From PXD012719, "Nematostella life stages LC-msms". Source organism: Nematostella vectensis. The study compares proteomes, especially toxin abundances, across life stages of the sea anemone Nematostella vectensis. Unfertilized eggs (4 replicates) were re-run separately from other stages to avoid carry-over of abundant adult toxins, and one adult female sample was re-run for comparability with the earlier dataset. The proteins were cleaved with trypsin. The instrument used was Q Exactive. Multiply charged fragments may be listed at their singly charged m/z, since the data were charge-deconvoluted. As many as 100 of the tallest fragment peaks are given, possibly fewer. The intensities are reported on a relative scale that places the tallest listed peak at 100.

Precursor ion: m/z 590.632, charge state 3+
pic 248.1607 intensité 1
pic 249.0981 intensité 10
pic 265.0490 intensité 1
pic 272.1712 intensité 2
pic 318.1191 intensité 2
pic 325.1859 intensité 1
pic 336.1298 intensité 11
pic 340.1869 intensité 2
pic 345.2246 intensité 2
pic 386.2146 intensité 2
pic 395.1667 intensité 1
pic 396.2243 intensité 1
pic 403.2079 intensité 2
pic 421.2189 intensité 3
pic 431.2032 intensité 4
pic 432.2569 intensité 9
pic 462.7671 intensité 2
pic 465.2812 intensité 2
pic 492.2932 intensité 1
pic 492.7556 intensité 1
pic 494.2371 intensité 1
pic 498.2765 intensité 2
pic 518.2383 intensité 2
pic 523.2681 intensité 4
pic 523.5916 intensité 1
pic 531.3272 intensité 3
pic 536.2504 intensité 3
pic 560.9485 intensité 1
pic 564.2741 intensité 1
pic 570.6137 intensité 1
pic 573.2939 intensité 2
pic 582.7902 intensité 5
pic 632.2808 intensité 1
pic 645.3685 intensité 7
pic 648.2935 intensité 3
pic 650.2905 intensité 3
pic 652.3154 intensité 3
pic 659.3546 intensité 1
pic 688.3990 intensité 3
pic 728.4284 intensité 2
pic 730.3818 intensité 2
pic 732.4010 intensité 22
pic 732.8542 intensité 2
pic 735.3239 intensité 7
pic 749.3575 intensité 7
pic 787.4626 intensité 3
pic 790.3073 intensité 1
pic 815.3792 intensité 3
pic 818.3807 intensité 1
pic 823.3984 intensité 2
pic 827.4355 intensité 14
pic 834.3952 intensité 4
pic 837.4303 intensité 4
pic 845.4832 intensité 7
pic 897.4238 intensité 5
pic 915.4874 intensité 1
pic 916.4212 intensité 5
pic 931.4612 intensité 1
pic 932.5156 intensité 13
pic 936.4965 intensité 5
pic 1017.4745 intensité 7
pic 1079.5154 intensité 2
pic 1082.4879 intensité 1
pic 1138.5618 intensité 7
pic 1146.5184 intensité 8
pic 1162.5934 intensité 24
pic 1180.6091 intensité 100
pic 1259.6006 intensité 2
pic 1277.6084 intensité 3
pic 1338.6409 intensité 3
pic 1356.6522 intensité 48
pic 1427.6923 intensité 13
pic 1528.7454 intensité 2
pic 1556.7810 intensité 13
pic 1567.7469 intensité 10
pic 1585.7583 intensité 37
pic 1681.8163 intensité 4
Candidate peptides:
1. ALGTAPLETTYEHNPR [99%]
Modified residues: none | Calculated mass: 1768.8744 Da | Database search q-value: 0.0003 | Protein match: Membrane insertase YidC/Oxa/ALB C-terminal domain-containing protein (NEMVEDRAFT_v1g33386, A7RMF7) | Protein's organism: Nematostella vectensis | Measured neutral mass: 1768.874 Da
Ion assignments: 272.1712 = y2, 325.1859 = b4-H2O, 340.1869 = PLE internal, 386.2146 = y3, 396.2243 = b5-H2O, 523.2681 = y4, 652.3154 = y5, 815.3792 = y6, 916.4212 = y7, 1017.4745 = y8, 1146.5184 = y9, 1259.6006 = y10, 1338.6409 = y11-H2O, 1356.6522 = y11, 1427.6923 = y12, 1528.7454 = y13, 1567.7469 = y14-H2O, 1585.7583 = y14, 1681.8163 = y15-NH3